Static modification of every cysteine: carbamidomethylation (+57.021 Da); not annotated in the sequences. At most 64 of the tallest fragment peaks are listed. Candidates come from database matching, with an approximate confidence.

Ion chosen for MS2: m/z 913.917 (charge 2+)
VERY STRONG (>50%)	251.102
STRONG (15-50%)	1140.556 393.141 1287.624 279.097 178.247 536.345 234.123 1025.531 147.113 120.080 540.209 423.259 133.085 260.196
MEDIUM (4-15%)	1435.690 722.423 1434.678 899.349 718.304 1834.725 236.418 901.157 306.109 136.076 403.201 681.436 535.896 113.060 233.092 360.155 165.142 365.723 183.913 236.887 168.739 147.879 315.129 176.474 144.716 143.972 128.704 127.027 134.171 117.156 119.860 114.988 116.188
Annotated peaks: 120.080 = imm(F), 136.076 = imm(Y), 147.113 = y1, 251.102 = a2, 260.196 = y2, 279.097 = b2, 393.141 = b3, 423.259 = y3, 536.345 = y4, 540.209 = b4, 722.423 = y5, 1025.531 = y8, 1140.556 = y9, 1287.624 = y10
Proposed peptide: DYNFFN[+0.9840]STDWLYLK (prob. 0.99)
Modifications: deamidation on N6
Chemical formula: C88H115N17O26
Share of listed intensity explained: 55%
Neutral mass: 1825.819 Da
Order not shown by the fragments: D1-Y2, S7-D9

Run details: Taxonomy: Prevotella intermedia ATCC 25611 = DSM 20706. Sample conditions: strain: ATCC 25611. The protease here was trypsin. Acquisition instrument: Orbitrap Fusion Lumos.